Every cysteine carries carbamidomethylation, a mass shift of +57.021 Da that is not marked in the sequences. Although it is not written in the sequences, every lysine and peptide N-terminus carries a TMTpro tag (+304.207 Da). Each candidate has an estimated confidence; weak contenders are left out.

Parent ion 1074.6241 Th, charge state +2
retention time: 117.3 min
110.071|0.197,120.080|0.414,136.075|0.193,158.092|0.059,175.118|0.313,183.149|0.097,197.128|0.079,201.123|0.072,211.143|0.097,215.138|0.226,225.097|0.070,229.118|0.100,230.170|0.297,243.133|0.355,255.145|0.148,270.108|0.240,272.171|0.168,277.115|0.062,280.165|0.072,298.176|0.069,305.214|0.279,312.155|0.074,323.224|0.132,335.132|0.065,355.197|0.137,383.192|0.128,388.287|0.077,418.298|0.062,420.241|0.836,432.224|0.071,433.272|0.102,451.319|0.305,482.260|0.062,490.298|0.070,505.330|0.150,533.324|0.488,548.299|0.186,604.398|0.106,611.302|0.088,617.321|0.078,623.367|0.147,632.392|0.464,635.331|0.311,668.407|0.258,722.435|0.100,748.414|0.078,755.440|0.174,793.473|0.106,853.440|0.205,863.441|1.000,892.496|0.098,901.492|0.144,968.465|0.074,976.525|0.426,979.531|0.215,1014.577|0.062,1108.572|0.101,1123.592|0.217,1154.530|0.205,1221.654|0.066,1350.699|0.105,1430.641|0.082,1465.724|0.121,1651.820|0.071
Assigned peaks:
| m/z | ion |
|---|---|
| 451.32 | y1 +K |
| 623.37 | y3 +GD |
| 722.44 | y4 +V |
| 793.47 | y5 +A |
| 420.24 | b1 +D |
| 533.32 | b2 +I |
| 632.39 | b3 +V |
| 901.49 | b6 +PGD |
| 1014.58 | b7 +I |
| 505.33 | a2 |
| 604.40 | a3 |
| 270.11 | PGD internal |
| 383.19 | PGDI internal |
| 482.26 | PGDIV internal |
| 611.30 | PGDIVE internal |
| 305.21 | cleaved tag |
Peptide candidates:
  DIVPGDIVEIAVGDK, very high
PTMs: only the fixed ones; Formula: C84[13C]14H164N18[15N]4O30; Theoretical neutral mass: 2147.2335 Da; Mass error: +0.1 ppm; Explained intensity: 32%; Cleavages seen: 9 of 14; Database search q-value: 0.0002; Species: Mus musculus; Neutral mass: 2147.234 Da; Order not shown by the fragments: P4-D6, V8-I10, G13-D14

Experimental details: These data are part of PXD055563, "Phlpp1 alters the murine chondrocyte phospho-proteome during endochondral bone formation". The sample under study is from Mus musculus. The protease used was trypsin. Instrument used: Orbitrap Fusion Lumos.